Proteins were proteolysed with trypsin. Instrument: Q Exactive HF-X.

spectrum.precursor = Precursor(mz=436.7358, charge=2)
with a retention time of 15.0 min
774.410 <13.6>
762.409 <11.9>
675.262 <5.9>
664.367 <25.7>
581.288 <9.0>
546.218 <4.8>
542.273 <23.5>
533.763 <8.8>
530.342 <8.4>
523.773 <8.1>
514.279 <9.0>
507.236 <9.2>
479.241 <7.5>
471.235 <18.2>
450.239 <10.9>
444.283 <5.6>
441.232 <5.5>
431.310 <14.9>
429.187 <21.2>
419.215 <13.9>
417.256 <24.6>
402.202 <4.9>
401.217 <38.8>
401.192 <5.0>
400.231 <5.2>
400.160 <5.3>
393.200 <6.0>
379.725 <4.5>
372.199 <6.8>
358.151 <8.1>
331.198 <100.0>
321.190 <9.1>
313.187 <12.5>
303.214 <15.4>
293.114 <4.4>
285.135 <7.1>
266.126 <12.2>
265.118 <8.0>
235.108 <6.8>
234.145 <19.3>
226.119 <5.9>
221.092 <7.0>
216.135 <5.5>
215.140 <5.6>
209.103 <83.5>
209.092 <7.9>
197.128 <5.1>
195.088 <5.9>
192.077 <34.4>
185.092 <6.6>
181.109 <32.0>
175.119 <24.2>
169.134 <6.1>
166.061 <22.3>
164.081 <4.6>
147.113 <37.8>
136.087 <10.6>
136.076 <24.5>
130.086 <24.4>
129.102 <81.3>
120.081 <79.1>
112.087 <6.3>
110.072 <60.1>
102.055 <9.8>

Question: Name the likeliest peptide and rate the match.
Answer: AHGYIPSK 99%

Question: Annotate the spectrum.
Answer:
* 331.198 = y3
* 209.103 = b2
* 129.102 = y1-H2O
* 110.072 = imm(H)
* 401.217 = y7 2+
* 147.113 = y1
* 181.109 = a2
* 664.367 = y6
* 136.076 = imm(Y)
* 130.086 = y1-NH3
* 542.273 = b5
* 429.187 = b4
* 234.145 = y2
* 471.235 = int HGYI
* 313.187 = y3-H2O
* 266.126 = b3
* 514.279 = a5
* 358.151 = int HGY
* 221.092 = int GY
* 185.092 = int PS
* 195.088 = int HG
* 444.283 = y4
* 216.135 = y2-H2O
* 401.192 = a4

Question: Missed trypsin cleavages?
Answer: No, none.

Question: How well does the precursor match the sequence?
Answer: The calculated value is m/z 436.7349, and the resulting error is +2.1 ppm.

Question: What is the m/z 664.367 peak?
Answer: The ion y6 gives the peak at m/z 664.367; it corresponds to the last 6 residues (GYIPSK), charge 1+.